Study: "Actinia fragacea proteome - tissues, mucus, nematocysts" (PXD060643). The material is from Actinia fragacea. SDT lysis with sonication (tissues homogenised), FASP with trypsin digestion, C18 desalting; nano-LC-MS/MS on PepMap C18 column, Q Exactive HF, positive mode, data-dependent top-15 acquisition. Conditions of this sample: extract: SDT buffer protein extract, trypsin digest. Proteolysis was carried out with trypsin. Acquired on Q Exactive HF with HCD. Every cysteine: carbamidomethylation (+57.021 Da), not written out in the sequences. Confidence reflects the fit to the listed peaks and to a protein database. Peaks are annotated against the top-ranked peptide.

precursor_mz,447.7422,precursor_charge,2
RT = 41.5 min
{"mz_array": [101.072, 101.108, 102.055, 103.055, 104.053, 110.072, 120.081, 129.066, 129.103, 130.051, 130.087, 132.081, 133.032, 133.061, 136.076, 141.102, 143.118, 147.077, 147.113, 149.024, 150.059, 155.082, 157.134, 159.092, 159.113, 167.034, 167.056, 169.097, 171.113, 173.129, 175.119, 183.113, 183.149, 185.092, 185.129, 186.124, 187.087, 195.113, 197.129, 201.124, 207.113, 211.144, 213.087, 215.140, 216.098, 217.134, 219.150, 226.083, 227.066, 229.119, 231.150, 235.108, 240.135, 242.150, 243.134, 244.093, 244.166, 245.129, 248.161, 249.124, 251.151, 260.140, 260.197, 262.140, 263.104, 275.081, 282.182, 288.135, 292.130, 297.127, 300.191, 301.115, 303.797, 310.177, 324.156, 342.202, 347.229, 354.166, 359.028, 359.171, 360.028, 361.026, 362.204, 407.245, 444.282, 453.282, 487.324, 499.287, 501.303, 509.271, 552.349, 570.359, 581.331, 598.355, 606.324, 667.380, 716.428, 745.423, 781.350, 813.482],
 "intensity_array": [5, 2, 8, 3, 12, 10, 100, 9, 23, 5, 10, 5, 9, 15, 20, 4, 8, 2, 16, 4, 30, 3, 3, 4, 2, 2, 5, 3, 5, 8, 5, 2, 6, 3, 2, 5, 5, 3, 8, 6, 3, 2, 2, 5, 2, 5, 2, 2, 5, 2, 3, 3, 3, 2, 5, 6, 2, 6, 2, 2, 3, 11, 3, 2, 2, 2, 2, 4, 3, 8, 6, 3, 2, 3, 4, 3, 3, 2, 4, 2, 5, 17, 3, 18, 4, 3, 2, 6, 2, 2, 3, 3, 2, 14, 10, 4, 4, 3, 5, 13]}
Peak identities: -
Putative peptide: not identified
Precursor neutral mass: 893.470 Da